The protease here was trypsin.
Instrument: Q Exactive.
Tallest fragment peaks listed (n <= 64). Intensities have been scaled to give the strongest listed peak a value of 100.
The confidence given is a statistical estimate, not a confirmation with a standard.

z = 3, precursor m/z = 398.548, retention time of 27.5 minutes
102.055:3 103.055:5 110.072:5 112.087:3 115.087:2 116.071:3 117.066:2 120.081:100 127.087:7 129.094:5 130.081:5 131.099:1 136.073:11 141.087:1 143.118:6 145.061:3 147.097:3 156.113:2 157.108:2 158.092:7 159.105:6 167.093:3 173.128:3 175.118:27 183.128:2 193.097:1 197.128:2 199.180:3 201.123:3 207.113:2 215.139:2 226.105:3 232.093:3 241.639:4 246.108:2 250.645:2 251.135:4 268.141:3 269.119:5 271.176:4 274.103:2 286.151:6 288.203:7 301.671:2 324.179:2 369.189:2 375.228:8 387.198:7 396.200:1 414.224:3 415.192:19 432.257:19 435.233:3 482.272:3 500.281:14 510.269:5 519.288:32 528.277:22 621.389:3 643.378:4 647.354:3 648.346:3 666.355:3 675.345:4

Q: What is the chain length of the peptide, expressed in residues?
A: Peptide length = 10 residues.

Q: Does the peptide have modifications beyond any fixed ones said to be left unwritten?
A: Modifications to report: none.

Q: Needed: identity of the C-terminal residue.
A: Arginine [R].

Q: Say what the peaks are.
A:
175.118  y1
288.203  y2
432.257  y4
519.288  y5
666.355  y6
286.151  b2
415.192  b3
528.277  b4
675.345  b5
157.108  y1-H2O
158.092  y1-NH3
271.176  y2-NH3
648.346  y6-H2O
268.141  b2-H2O
102.055  a1
387.198  a3
500.281  a4
647.354  a5
117.066  int(SG-CO)
145.061  int(SG)
173.128  int(SL-CO)
201.123  int(SL)
232.093  int(SGS)
112.087  immonium R-NH3
120.081  immonium F

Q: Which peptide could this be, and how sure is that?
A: EREIFSGSLR
Probability correct: 99%
Other candidates: none

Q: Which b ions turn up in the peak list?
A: b2, b3, b4 and b5.

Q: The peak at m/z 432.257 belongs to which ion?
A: The peak at m/z 432.257 belongs to y4, i.e. the last 4 residues (GSLR), charge 1+.

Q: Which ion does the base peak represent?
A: The peak at m/z 120.081 is immonium F: the immonium ion of phenylalanine.